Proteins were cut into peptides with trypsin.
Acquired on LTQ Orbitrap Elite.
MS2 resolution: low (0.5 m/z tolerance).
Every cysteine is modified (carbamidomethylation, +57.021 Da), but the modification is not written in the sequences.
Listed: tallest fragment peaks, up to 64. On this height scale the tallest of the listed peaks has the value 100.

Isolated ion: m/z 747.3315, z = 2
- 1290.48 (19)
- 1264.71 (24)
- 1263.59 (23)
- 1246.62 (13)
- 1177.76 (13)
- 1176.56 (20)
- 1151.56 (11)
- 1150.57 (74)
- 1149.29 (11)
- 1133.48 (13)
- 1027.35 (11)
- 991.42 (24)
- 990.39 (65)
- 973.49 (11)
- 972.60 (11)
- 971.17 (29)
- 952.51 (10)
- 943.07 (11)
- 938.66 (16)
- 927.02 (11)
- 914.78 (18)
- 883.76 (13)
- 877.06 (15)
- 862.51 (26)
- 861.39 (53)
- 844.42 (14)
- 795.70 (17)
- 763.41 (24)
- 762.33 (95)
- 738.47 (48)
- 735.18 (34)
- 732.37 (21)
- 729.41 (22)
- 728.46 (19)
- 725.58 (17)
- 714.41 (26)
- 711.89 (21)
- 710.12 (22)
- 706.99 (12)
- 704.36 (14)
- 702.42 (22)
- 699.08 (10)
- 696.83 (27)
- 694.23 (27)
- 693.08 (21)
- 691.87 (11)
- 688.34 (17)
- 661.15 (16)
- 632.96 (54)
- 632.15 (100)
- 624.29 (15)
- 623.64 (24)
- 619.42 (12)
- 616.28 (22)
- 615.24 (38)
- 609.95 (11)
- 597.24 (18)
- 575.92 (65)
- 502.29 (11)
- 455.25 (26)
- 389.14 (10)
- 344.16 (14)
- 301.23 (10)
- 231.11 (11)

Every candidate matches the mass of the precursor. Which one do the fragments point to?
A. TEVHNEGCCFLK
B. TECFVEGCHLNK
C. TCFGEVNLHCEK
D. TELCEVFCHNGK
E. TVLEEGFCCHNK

Choice D (TELCEVFCHNGK). How many b and y ions match? 7 for A, 5 for B, 3 for C, 16 for D and 1 for E.

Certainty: 99%
Peak annotations: y4 at 455.25, y5 at 615.24, y6 at 762.33, y7 at 861.39, y8 at 990.39, y9 at 1150.57, y9++ at 575.92, y10 at 1263.59, y10++ at 632.15, y11++ at 696.83, b2 at 231.11, b3 at 344.16, b6 at 732.37, b9 at 1176.56, b10 at 1290.48, y5-H2O at 597.24, y9-NH3 at 1133.48, a6 at 704.36, p-H2O++ at 738.47, y6 iso1 at 763.41, y7 iso1 at 862.51, y8 iso1 at 991.42, y9 iso1 at 1151.56, b9 iso1 at 1177.76